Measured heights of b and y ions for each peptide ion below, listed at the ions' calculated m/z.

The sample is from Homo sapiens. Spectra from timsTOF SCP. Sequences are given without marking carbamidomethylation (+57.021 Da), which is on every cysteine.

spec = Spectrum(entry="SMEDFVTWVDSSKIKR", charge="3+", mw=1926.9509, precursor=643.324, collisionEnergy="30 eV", x=np.array([219.080, 348.122, 416.298, 417.246, 463.149, 466.780, 544.393, 610.218, 610.343, 631.425, 659.878, 709.286, 718.457, 733.412, 790.925, 833.484, 855.446, 932.552, 1118.632, 1219.679]), intensity=np.array([62, 100, 49, 69, 42, 65, 66, 23, 99, 65, 77, 10, 79, 61, 64, 25, 65, 26, 9, 47]), ion=["b2", "b3", "y3", "y7++", "b4", "y8++", "y4", "b5", "y10++", "y5", "y11++", "b6", "y6", "y12++", "y13++", "y7", "y14++", "y8", "y9", "y10"])

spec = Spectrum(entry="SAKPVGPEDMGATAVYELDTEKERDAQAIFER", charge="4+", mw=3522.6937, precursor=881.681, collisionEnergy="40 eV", x=np.array([287.171, 384.224, 441.222, 451.230, 483.293, 637.367, 763.410, 787.880, 796.905, 834.447, 854.418, 975.482, 1012.477]), intensity=np.array([59, 93, 67, 57, 9, 100, 35, 92, 36, 21, 81, 59, 65]), ion=["b3", "b4", "b9++", "y3", "b5", "b7", "y6", "b16++", "y13++", "y7", "y14++", "y16++", "b10"])

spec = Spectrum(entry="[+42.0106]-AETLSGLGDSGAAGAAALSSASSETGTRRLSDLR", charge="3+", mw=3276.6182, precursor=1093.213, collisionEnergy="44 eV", x=np.array([243.098, 288.203, 344.145, 457.229, 601.283, 759.447, 861.940, 954.001, 1053.549, 1089.067]), intensity=np.array([59, 100, 69, 40, 68, 27, 47, 77, 53, 62]), ion=["b2", "y2", "b3", "b4", "b6", "y6", "y16++", "y18++", "y21++", "y22++"])

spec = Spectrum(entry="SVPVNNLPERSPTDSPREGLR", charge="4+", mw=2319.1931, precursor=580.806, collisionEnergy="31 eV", x=np.array([364.214, 407.730, 564.294, 607.810, 630.368, 727.421, 798.908, 814.453, 912.472]), intensity=np.array([53, 100, 64, 68, 27, 44, 94, 37, 36]), ion=["y6++", "y7++", "y10++", "y11++", "y5", "y6", "y14++", "y7", "y16++"])